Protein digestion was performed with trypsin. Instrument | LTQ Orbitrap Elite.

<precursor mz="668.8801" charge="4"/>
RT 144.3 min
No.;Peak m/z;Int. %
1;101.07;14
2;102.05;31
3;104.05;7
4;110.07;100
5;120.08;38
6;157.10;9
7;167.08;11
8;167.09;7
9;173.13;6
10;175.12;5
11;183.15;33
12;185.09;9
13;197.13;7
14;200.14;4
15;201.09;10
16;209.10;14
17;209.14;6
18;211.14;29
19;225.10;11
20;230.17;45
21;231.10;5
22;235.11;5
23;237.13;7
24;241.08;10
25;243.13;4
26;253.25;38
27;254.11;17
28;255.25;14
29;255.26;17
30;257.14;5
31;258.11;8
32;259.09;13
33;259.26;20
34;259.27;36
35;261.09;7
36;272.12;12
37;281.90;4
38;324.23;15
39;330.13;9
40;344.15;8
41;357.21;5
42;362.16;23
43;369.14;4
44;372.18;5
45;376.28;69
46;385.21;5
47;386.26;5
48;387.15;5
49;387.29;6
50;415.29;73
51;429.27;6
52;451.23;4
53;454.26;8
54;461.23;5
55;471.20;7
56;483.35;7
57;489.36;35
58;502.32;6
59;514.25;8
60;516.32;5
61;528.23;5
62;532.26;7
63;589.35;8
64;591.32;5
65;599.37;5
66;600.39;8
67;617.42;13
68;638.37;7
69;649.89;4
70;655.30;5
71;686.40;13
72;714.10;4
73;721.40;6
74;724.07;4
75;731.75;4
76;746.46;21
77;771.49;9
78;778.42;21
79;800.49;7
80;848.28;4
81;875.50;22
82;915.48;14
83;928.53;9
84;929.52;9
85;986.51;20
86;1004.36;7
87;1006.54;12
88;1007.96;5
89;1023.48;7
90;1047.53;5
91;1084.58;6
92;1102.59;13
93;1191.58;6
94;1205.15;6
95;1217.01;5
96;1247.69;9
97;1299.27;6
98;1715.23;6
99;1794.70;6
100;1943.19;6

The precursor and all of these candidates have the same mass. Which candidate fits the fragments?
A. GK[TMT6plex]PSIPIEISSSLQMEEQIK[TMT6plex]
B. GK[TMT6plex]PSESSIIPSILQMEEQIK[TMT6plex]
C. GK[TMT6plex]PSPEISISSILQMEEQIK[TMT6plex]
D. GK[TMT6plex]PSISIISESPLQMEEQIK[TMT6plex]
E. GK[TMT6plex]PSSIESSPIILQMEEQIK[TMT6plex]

Choice E, GK[TMT6plex]PSSIESSPIILQMEEQIK[TMT6plex]. Matched fragment ions of the b and y series: 9 for A, 10 for B, 9 for C, 9 for D and 12 for E.

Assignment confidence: 99%
Assigned peaks:
101.07 → imm Q
102.05 → imm E
104.05 → imm M
230.17 → whole tag
254.11 → int(PSS-H2O)
272.12 → int(PSS)
324.23 → int(PII)
369.14 → int(EEQ-H2O)
376.28 → y1
385.21 → int(PSSI)
387.15 → int(EEQ)
387.29 → a2
415.29 → b2
489.36 → y2
514.25 → int(PSSIE)
591.32 → b10-H2O^2
599.37 → b4
600.39 → y3-NH3
617.42 → y3
686.40 → b5
746.46 → y4
875.50 → y5
928.53 → b7
1006.54 → y6
1084.58 → b9-H2O
1102.59 → b9
1247.69 → y8